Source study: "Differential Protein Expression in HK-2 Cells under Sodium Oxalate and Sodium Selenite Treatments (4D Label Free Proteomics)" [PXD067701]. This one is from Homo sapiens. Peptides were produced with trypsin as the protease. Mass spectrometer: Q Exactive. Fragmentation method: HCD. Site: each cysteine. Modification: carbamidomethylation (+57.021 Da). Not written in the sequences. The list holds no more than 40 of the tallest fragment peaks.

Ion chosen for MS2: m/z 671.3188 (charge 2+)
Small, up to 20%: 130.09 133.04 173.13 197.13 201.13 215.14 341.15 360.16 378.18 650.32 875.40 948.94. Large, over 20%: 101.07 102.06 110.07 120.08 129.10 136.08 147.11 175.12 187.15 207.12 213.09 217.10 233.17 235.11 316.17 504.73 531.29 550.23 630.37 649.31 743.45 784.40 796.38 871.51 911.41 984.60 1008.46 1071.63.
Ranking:
#1 FSVPDFVGDACK, probability 0.99
Modified residues: only the fixed ones | Precursor mass error: +11.9 ppm | Backbone bonds with an ion: 7 of 11 | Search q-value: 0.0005
Peak assignments: 120.08 = imm. F | 129.10 = y1-H2O+ | 130.09 = y1-NH3+ | 133.04 = imm. C(cam) | 147.11 = y1+ | 197.13 = int(VP) | 207.12 = a2+ | 213.09 = int(PD) | 217.10 = b2-H2O+ | 235.11 = b2+ | 316.17 = b3-H2O+ | 360.16 = int(PDF) | 378.18 = y3+ | 504.73 = y9++ | 649.31 = y6+ | 796.38 = y7+ | 911.41 = y8+ | 1008.46 = y9+